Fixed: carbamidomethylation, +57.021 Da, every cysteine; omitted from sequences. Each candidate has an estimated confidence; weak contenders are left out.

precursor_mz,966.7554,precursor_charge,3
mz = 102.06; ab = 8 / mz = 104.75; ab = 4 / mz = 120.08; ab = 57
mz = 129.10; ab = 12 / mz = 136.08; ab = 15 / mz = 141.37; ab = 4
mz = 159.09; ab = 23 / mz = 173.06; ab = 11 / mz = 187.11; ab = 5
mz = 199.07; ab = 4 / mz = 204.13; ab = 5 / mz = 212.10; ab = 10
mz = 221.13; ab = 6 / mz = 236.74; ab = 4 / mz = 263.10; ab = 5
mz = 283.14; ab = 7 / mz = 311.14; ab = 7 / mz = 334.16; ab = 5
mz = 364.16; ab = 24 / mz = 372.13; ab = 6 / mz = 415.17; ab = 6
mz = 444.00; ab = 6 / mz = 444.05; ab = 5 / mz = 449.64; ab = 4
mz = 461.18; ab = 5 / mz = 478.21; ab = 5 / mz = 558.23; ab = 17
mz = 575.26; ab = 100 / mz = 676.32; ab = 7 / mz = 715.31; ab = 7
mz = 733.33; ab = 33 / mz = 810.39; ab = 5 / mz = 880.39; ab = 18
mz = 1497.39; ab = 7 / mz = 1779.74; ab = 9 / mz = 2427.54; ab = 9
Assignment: YFWNNLCAVGDESTFDVFGTPNCGK - 90%
Modifications: only the fixed ones | Chemical formula: C129H180N32O41S2 | Calculated monoisotopic mass: 2897.2425 Da | Intensity explained: 84% | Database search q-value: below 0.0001 | Protein: TldD/PmbA family protein (FUT82_12645, A0A0B7GX77) | Protein positions: 429-453
Fragment assignments:
- 575.26: y5+
- 120.08: imm(F)
- 733.33: y7+
- 364.16: y3+
- 159.09: imm(W)
- 880.39: y8+
- 558.23: y5-NH3+
- 136.08: imm(Y)
- 129.10: y1-H2O+
- 173.06: internal GD
- 212.10: internal PN
- 102.06: imm(E)
- 676.32: y6+
- 715.31: y13++
- 283.14: a2+
- 311.14: b2+
- 372.13: internal PNC
- 187.11: y2-NH3+
- 263.10: internal FD
- 461.18: y4-NH3+
- 478.21: y4+
- 334.16: internal FW
- 204.13: y2+

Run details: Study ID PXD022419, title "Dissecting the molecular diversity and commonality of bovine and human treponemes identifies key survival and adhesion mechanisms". The sample: material: cell pellet. Proteins were cut into peptides with trypsin. Source instrument: Q Exactive.